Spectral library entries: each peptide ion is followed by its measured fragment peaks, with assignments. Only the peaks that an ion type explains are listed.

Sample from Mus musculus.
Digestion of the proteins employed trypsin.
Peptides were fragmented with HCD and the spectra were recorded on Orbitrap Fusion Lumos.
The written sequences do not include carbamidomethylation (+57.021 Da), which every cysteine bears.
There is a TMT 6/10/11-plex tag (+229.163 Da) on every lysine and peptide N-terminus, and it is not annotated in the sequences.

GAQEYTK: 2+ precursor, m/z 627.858
```
peak_mz 136.076, intensity 7, annotation immonium Y
peak_mz 230.170, intensity 100, annotation intact tag
peak_mz 259.197, intensity 8, annotation a1
peak_mz 287.192, intensity 18, annotation b1
peak_mz 330.234, intensity 23, annotation a2
peak_mz 358.229, intensity 29, annotation b2
peak_mz 376.276, intensity 50, annotation y1
peak_mz 458.293, intensity 12, annotation a3
peak_mz 477.324, intensity 45, annotation y2
peak_mz 486.288, intensity 34, annotation b3
peak_mz 587.336, intensity 21, annotation a4
peak_mz 615.330, intensity 64, annotation b4
peak_mz 618.854, intensity 14, annotation p-H2O²⁺
peak_mz 619.345, intensity 11, annotation p-NH3²⁺
peak_mz 640.387, intensity 41, annotation y3
peak_mz 750.399, intensity 20, annotation a5
peak_mz 769.430, intensity 28, annotation y4
peak_mz 778.394, intensity 47, annotation b5
peak_mz 851.446, intensity 11, annotation a6
peak_mz 861.426, intensity 4, annotation b6-H2O
peak_mz 879.441, intensity 23, annotation b6
peak_mz 880.459, intensity 7, annotation y5-NH3
peak_mz 897.493, intensity 11, annotation y5
peak_mz 968.524, intensity 22, annotation y6
```
Estimated probability: 99%

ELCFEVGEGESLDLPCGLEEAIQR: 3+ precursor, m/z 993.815
```
peak_mz 120.080, intensity 8, annotation immonium F
peak_mz 173.128, intensity 4, annotation internal SL-CO
peak_mz 175.119, intensity 8, annotation y1
peak_mz 187.071, intensity 11, annotation internal GE
peak_mz 201.123, intensity 6, annotation internal SL
peak_mz 230.095, intensity 4, annotation internal PC-CO
peak_mz 230.170, intensity 9, annotation intact tag
peak_mz 244.092, intensity 5, annotation internal GEG
peak_mz 256.092, intensity 5, annotation internal GES-H2O
peak_mz 258.090, intensity 6, annotation internal PC
peak_mz 274.103, intensity 4, annotation internal GES
peak_mz 303.177, intensity 7, annotation y2
peak_mz 315.112, intensity 6, annotation internal PCG
peak_mz 316.150, intensity 7, annotation internal SLD
peak_mz 359.213, intensity 10, annotation b1
peak_mz 416.261, intensity 3, annotation y3
peak_mz 428.196, intensity 4, annotation internal LPCG
peak_mz 472.296, intensity 10, annotation b2
peak_mz 487.298, intensity 12, annotation y4
peak_mz 557.238, intensity 4, annotation internal PCGLE
peak_mz 586.790, intensity 6, annotation y10²⁺
peak_mz 587.291, intensity 6, annotation y10²⁺ isotope
peak_mz 616.341, intensity 11, annotation y5
peak_mz 632.327, intensity 23, annotation b3
peak_mz 686.281, intensity 4, annotation internal PCGLEE
peak_mz 745.384, intensity 12, annotation y6
peak_mz 751.400, intensity 5, annotation a4
peak_mz 779.396, intensity 20, annotation b4
peak_mz 880.443, intensity 12, annotation a5
peak_mz 908.438, intensity 89, annotation b5
peak_mz 915.489, intensity 22, annotation y8
peak_mz 979.511, intensity 8, annotation a6
peak_mz 1007.506, intensity 47, annotation b6
peak_mz 1064.528, intensity 17, annotation b7
peak_mz 1075.518, intensity 15, annotation y9
peak_mz 1155.556, intensity 7, annotation y10-NH3
peak_mz 1165.576, intensity 5, annotation a8
peak_mz 1172.572, intensity 100, annotation y10
peak_mz 1193.570, intensity 19, annotation b8
peak_mz 1250.593, intensity 7, annotation b9
peak_mz 1285.656, intensity 14, annotation y11
peak_mz 1379.633, intensity 8, annotation b10
peak_mz 1400.682, intensity 15, annotation y12
peak_mz 1401.686, intensity 16, annotation y12 isotope
peak_mz 1448.654, intensity 5, annotation b11-H2O
peak_mz 1694.775, intensity 9, annotation b13
peak_mz 1695.779, intensity 11, annotation b13 isotope
```
Estimated probability: 99%